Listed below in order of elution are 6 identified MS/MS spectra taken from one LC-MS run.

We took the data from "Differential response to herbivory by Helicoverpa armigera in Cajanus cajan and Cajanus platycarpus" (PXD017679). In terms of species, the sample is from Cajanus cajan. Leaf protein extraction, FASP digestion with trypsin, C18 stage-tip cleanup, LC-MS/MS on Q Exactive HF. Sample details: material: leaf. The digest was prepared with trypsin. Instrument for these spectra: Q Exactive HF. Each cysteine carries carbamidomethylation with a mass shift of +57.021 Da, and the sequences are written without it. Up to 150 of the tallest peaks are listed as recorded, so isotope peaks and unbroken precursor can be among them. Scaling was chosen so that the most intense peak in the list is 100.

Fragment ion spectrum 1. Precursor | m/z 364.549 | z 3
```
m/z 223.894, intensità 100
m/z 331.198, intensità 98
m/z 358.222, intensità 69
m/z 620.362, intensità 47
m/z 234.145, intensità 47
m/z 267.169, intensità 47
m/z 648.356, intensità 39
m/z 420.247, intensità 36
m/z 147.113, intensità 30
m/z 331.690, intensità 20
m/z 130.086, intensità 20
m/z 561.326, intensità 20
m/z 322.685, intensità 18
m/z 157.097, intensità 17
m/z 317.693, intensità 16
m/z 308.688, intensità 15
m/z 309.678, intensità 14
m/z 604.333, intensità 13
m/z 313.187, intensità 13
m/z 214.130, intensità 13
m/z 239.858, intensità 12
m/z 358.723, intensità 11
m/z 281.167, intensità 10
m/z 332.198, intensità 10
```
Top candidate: IGRPHTVPSK
Match probability: 0.99
Theoretical neutral mass: 1090.6247 Da; Bonds covered: 5 of 9; Residues the ladder does not order: I1-H5
Peak labels: 147.11 = y1 +K, 234.15 = y2 +S, 331.20 = y3 +P, 561.33 = b5, 281.17 = b5(2+), 331.69 = b6(2+) +T, 130.09 = y1-17, 313.19 = y3-18, 157.10 = y3-18(2+), 322.69 = b6-18(2+), 214.13 = internal-GR, 332.20 = y3 M+1

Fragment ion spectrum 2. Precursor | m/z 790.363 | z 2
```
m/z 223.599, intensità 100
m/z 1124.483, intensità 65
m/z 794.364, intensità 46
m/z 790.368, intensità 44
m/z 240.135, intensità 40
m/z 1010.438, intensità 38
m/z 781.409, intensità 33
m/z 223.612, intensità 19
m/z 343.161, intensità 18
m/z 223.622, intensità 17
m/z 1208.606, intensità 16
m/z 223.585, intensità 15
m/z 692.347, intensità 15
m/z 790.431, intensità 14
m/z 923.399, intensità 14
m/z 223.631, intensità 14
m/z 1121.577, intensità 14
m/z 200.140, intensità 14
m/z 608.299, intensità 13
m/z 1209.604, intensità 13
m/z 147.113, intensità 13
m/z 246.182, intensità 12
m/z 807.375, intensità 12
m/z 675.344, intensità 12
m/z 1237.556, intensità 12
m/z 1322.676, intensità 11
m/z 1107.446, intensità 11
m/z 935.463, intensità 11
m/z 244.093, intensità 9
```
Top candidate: VENLNSEGESSTSAR
Match probability: 0.90
Theoretical neutral mass: 1578.7122 Da; Bonds covered: 6 of 14; Residues the ladder does not order: V1-N3, G8-E9, S10-R15
Peak labels: 608.30 = y6, 794.36 = y8 +GE, 923.40 = y9 +E, 1010.44 = y10 +S, 1124.48 = y11 +N, 1237.56 = y12 +L, 343.16 = b3 +VEN, 1107.45 = y11-17, 790.37 = precursor(2+)

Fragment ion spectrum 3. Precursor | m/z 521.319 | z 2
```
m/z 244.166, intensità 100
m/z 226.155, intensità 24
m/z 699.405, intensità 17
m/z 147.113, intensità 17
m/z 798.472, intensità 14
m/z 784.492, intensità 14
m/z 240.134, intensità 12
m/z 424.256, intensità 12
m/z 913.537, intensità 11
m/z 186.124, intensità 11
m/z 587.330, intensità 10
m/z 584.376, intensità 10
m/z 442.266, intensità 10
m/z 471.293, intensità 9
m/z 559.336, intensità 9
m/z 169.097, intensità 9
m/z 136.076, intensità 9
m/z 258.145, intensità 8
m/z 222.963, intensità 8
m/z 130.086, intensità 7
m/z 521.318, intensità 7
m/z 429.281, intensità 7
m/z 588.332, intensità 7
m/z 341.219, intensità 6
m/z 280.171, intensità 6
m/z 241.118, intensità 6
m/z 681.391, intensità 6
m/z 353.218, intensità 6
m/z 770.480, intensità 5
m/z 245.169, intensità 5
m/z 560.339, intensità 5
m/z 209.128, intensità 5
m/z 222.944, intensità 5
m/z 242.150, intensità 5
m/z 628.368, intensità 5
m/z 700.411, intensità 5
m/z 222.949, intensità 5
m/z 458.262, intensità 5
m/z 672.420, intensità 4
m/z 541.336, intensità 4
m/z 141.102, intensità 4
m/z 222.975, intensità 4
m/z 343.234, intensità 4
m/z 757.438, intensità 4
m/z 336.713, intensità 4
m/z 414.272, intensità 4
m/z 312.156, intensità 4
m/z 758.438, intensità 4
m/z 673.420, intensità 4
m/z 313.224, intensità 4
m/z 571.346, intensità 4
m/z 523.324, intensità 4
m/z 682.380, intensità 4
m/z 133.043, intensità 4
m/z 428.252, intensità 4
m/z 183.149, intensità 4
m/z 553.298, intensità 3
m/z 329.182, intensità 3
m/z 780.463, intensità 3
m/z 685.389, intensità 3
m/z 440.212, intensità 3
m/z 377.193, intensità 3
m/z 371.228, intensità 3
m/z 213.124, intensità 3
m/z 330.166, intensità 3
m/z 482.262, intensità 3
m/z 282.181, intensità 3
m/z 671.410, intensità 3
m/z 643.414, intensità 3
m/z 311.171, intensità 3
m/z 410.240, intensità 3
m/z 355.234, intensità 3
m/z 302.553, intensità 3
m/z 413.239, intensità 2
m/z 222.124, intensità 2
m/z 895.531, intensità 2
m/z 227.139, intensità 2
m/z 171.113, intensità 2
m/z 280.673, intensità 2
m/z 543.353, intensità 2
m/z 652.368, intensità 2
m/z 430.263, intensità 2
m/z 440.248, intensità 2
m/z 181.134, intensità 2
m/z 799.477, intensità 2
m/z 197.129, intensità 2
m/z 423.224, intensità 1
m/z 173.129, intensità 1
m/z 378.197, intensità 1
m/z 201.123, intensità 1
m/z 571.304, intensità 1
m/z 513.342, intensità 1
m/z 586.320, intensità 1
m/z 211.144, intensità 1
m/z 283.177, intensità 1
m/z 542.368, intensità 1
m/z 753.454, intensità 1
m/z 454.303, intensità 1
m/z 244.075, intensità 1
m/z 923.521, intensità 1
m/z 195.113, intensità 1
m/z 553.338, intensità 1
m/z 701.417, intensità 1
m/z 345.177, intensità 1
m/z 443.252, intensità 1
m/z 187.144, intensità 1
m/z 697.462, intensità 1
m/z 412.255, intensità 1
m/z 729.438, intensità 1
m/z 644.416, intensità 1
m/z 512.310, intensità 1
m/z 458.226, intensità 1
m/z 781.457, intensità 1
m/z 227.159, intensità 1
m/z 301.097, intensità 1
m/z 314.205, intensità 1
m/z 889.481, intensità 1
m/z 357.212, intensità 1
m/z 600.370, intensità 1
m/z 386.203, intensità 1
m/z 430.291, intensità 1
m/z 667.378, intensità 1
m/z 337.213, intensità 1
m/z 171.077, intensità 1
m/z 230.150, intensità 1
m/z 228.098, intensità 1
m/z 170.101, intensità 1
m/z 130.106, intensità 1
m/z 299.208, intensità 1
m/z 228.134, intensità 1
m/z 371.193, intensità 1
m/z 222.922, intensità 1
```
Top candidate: KESIIGAVPK
Match probability: 0.99
Theoretical neutral mass: 1040.6230 Da; Bonds covered: 9 of 9; Residues the ladder does not order: none
Peak labels: 147.11 = y1 +K, 244.17 = y2 +P, 343.23 = y3 +V, 414.27 = y4 +A, 471.29 = y5 +G, 584.38 = y6 +I, 697.46 = y7 +I, 784.49 = y8 +S, 913.54 = y9 +E, 258.15 = b2 +KE, 345.18 = b3 +S, 458.26 = b4 +I, 571.35 = b5 +I, 628.37 = b6 +G, 699.41 = b7 +A, 798.47 = b8 +V, 895.53 = b9 +P, 130.09 = y1-17, 226.16 = y2-18, 227.14 = y2-17, 240.13 = b2-18, 241.12 = b2-17, 440.25 = b4-18, 553.34 = b5-18, 681.39 = b7-18, 682.38 = b7-17, 780.46 = b8-18, 230.15 = a2, 543.35 = a5, 600.37 = a6, 671.41 = a7, 770.48 = a8, 512.31 = precursor-18(2+), 521.32 = precursor(2+), 171.11 = internal-IG, 173.13 = internal-SI-28, 197.13 = internal-VP, 201.12 = internal-SI, 228.13 = internal-GAV, 242.15 = internal-IGA, 312.16 = internal-ESI-18, 314.21 = internal-SII, 330.17 = internal-ESI, 341.22 = internal-IGAV, 355.23 = internal-IIGA, 371.23 = internal-SIIG, 443.25 = internal-ESII, 227.16 = y2-18 M+1, 245.17 = y2 M+1, 700.41 = b7 M+1, 701.42 = b7 M+2, 799.48 = b8 M+1

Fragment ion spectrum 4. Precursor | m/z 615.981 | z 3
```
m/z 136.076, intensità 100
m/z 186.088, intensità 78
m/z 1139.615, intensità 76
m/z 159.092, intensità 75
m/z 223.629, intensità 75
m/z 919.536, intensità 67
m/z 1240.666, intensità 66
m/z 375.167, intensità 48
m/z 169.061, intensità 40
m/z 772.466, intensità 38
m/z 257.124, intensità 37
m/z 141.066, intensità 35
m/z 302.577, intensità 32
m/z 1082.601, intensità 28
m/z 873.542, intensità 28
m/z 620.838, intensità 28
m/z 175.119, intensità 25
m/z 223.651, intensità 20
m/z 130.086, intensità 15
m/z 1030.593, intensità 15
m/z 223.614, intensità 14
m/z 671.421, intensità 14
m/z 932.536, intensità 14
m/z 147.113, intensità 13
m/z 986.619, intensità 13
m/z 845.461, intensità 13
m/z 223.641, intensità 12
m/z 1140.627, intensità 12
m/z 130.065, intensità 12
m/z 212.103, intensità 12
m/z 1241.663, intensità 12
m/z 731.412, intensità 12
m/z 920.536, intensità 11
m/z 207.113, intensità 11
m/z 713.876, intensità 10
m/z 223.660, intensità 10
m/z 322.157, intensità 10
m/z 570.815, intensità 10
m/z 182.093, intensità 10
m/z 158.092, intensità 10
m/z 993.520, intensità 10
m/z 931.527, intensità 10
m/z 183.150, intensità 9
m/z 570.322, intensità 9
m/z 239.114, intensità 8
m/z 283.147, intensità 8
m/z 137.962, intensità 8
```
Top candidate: ANAYWTGYFTSRPAIK
Match probability: 0.99
Theoretical neutral mass: 1844.9210 Da; Bonds covered: 10 of 15; Residues the ladder does not order: A1-N2, S11-I15
Peak labels: 147.11 = y1 +K, 671.42 = y6, 772.47 = y7 +T, 919.54 = y8 +F, 1082.60 = y9 +Y, 1139.62 = y10 +G, 1240.67 = y11 +T, 620.84 = y11(2+), 713.88 = y12(2+) +W, 186.09 = b2 +AN, 257.12 = b3 +A, 130.09 = y1-17, 169.06 = b2-17, 239.11 = b3-18, 158.09 = a2, 136.08 = imm Y, 159.09 = imm W, 920.54 = y8 M+1, 1140.63 = y10 M+1, 1241.66 = y11 M+1

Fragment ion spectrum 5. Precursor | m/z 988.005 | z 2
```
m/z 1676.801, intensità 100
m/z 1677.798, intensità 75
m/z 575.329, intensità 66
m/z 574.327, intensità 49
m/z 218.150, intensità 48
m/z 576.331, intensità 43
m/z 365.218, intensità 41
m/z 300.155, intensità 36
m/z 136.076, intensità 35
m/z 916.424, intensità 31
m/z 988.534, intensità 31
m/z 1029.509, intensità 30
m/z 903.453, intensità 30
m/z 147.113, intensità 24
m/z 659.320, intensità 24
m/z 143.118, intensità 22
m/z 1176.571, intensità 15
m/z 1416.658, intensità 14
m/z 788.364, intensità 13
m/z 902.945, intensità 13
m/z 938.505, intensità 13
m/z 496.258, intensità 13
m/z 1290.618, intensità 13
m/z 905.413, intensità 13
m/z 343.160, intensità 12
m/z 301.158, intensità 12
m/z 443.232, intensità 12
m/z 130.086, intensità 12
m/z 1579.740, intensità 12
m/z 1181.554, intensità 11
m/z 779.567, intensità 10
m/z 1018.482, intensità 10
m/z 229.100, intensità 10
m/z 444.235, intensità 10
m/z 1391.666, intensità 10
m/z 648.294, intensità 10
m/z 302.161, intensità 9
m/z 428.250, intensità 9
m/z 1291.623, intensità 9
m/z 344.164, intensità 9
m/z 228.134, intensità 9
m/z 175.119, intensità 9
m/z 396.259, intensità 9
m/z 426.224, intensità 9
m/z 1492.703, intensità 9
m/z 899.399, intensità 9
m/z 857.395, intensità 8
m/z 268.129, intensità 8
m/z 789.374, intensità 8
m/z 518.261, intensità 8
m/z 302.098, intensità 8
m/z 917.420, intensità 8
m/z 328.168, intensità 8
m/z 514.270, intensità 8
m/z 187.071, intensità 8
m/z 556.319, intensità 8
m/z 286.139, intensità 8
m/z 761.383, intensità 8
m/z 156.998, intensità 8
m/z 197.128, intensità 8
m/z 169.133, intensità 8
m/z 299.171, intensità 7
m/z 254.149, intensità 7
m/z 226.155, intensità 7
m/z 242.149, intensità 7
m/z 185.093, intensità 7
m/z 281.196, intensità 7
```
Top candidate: GIKPSTTNFLQEYMFAK
Match probability: 0.99
Theoretical neutral mass: 1973.9921 Da; Bonds covered: 15 of 16; Residues the ladder does not order: G1-I2
Peak labels: 147.11 = y1 +K, 218.15 = y2 +A, 365.22 = y3 +F, 496.26 = y4 +M, 659.32 = y5 +Y, 788.36 = y6 +E, 916.42 = y7 +Q, 1029.51 = y8 +L, 1176.57 = y9 +F, 1290.62 = y10 +N, 1391.67 = y11 +T, 1492.70 = y12 +T, 1579.74 = y13 +S, 1676.80 = y14 +P, 902.95 = y15(2+) +K, 396.26 = b4, 130.09 = y1-17, 899.40 = y7-17, 281.20 = b3-18, 143.12 = a2, 185.09 = internal-PS, 226.16 = internal-KP, 242.15 = internal-LQ, 268.13 = internal-PST-18, 286.14 = internal-PST, 518.26 = internal-FLQE, 648.29 = internal-PSTTNF, 136.08 = imm Y, 789.37 = y6 M+1, 917.42 = y7 M+1, 1291.62 = y10 M+1, 1677.80 = y14 M+1

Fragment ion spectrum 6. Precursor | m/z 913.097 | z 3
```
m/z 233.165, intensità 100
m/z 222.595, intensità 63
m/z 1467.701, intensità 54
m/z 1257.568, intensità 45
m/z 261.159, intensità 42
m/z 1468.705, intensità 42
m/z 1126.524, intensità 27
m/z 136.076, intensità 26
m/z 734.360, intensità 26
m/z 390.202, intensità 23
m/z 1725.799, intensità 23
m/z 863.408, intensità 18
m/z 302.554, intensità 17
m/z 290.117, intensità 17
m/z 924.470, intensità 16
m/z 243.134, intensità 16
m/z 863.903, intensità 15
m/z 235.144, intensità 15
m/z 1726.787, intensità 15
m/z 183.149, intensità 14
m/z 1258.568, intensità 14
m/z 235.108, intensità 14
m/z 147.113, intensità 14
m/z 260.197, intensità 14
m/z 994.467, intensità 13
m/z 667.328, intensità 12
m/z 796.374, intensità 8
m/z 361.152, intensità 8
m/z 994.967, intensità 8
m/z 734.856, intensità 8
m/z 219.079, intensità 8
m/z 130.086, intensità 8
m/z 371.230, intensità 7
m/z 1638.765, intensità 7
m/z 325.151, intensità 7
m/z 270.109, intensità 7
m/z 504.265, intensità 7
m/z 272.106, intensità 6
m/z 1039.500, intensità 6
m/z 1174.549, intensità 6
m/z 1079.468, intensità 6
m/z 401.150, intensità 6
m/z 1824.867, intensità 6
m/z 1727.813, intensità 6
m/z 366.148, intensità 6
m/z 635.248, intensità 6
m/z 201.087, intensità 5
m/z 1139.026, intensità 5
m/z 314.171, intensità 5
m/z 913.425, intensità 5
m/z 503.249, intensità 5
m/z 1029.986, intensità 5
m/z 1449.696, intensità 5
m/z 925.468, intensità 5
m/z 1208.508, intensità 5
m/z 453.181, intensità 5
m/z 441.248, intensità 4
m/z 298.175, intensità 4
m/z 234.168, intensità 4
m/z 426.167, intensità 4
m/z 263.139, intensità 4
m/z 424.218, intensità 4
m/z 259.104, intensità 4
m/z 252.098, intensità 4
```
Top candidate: FLEASMAYVSGNPIMSDKEYDELK
Match probability: 0.99
Theoretical neutral mass: 2736.2663 Da; Bonds covered: 18 of 23; Residues the ladder does not order: F1-L2, S5-M6, G11-N12, P13-I14, D21-E22
Peak labels: 147.11 = y1 +K, 260.20 = y2 +L, 504.27 = y4 +DE, 667.33 = y5 +Y, 796.37 = y6 +E, 924.47 = y7 +K, 1039.50 = y8 +D, 1126.52 = y9 +S, 1257.57 = y10 +M, 1467.70 = y12 +PI, 734.36 = y12(2+), 1638.77 = y14 +GN, 1725.80 = y15 +S, 863.41 = y15(2+), 1824.87 = y16 +V, 994.47 = y17(2+) +Y, 1029.99 = y18(2+) +A, 1139.03 = y20(2+) +SM, 1174.55 = y21(2+) +A, 261.16 = b2 +FL, 390.20 = b3 +E, 130.09 = y1-17, 371.23 = y3-18, 1449.70 = y12-18, 233.17 = a2, 201.09 = internal-EA, 219.08 = internal-SM, 235.11 = internal-AY, 235.14 = internal-YV-28, 243.13 = internal-LE, 259.10 = internal-SGN, 263.14 = internal-YV, 272.11 = internal-ASM-18, 290.12 = internal-ASM, 314.17 = internal-LEA, 361.15 = internal-ASMA, 366.15 = internal-MAY, 453.18 = internal-SMAY, 136.08 = imm Y, 234.17 = a2 M+1, 734.86 = y12(2+) M+1, 863.90 = y15(2+) M+1, 925.47 = y7 M+1, 994.97 = y17(2+) M+1, 1258.57 = y10 M+1, 1468.71 = y12 M+1